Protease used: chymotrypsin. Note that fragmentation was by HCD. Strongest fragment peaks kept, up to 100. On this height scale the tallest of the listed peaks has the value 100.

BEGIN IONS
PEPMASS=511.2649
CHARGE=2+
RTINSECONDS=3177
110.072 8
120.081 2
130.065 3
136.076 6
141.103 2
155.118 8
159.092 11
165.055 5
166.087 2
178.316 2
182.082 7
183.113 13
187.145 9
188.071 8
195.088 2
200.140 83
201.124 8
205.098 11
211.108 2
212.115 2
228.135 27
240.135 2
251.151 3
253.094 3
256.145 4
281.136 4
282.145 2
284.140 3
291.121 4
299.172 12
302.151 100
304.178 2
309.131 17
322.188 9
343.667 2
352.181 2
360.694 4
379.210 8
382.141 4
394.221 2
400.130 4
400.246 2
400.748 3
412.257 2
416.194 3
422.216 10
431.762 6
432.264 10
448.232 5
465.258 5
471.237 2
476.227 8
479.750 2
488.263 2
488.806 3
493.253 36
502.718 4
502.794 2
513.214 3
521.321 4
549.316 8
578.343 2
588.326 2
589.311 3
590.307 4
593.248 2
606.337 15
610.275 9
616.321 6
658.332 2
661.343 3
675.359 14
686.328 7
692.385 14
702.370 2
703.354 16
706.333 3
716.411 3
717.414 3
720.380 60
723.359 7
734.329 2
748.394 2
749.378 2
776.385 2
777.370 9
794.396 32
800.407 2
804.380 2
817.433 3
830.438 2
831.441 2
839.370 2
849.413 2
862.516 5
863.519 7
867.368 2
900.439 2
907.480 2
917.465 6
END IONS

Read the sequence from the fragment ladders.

The precursor, m/z 511.2649 with charge state 2+, has neutral mass 1020.515 Da.

y-ion ladder, read starting at the C-terminus, from H2O plus a proton (19.018):
y1 205.098: +186.080 = W
y2 302.151: +97.053 = P
y3 416.194: +114.043 = N
y5 610.275: +194.081 = possibly G + H
y6 723.359: +113.084 = L/I
y7 794.396: +71.037 = A
y8 907.480: +113.084 = L/I
Last y -> MH+ (whole peptide): 114.04 = N

We read the b series from the N-terminus, starting from a proton (1.007):
b2 228.135: +227.128 = possibly A + R, or L/I + N, or Q + V
b3 299.172: +71.037 = A
b4 412.257: +113.085 = L/I
b5 549.316: +137.059 = H
b6 606.337: +57.021 = G
b7 720.380: +114.043 = N
b8 817.433: +97.053 = P
The whole peptide (MH+ - H2O) lies 186.08 above the last b ion, matching W

Record: peptide NLALHGNPW, matched; mass 1020.514 Da, calculated. Note that the steps do not separate L from I.

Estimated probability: 0.99
What each peak is: 205.098 [y1], 302.151 [y2], 416.194 [y3], 610.275 [y5], 723.359 [y6], 794.396 [y7], 907.480 [y8], 228.135 [b2], 299.172 [b3], 412.257 [b4], 549.316 [b5], 606.337 [b6], 720.380 [b7], 360.694 [b7²⁺], 817.433 [b8], 284.140 [y2-H2O], 593.248 [y5-NH3], 706.333 [y6-NH3], 777.370 [y7-NH3], 211.108 [b2-NH3], 282.145 [b3-NH3], 588.326 [b6-H2O], 589.311 [b6-NH3], 702.370 [b7-H2O], 703.354 [b7-NH3], 352.181 [b7-NH3²⁺], 800.407 [b8-NH3], 200.140 [a2], 521.321 [a5], 578.343 [a6], 692.385 [a7], 195.088 [int. HG], 251.151 [int. LH], 309.131 [int. HGN], 322.188 [int. ALH], 379.210 [int. ALHG], 422.216 [int. LHGN], 110.072 [immonium H], 159.092 [immonium W]